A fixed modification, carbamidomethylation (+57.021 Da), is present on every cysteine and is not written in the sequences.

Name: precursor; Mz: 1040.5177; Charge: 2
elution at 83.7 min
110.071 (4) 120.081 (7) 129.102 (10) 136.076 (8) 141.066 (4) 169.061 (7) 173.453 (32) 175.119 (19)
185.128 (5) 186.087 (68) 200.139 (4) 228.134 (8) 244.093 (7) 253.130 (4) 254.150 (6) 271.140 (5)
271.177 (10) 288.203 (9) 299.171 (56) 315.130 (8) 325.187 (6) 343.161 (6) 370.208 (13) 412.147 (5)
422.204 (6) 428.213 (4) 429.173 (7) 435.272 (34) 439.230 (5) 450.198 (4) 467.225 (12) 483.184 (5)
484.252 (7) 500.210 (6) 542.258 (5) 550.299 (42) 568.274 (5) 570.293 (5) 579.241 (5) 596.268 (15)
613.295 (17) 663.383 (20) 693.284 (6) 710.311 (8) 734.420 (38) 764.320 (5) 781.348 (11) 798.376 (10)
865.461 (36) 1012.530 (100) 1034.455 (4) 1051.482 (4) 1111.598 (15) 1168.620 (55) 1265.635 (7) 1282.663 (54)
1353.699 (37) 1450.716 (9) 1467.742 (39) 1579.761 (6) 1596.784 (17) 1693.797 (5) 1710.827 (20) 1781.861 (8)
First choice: ANIANENANGVFMAIDFLR, confident
Mods: none
Monoisotopic mass: 2079.0208 Da
Mass error: +0.0 ppm
Explained intensity: 86%
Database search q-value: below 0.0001
Observed mass: 2079.021 Da
Assigned peaks:
120.081	imm(F)
169.061	b2-17
175.119	y1
185.128	internal IA
186.087	b2
200.139	internal NI-28
228.134	internal NI
244.093	internal NE
271.140	internal NGV
271.177	a3
288.203	y2
299.171	b3
315.130	internal ANE
370.208	b4
428.213	internal IANE
429.173	internal ANEN
435.272	y3
467.225	b5-17
484.252	b5
550.299	y4
596.268	b6-17
613.295	b6
663.383	y5
710.311	b7-17
734.420	y6
781.348	b8-17
798.376	b8
865.461	y7
1012.530	y8
1051.482	b11-17
1111.598	y9
1168.620	y10
1265.635	y11-17
1282.663	y11
1353.699	y12
1450.716	y13-17
1467.742	y13
1579.761	y14-17
1596.784	y14
1693.797	y15-17
1710.827	y15
1781.861	y16

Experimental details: The study's record names Sulfurospirillum multivorans and Sulfurospirillum cavolei NBRC 109482. The sample: material: cells; extract: crude extract, short SDS gel cleanup. Proteolysis: trypsin. Acquired on Orbitrap Fusion with HCD.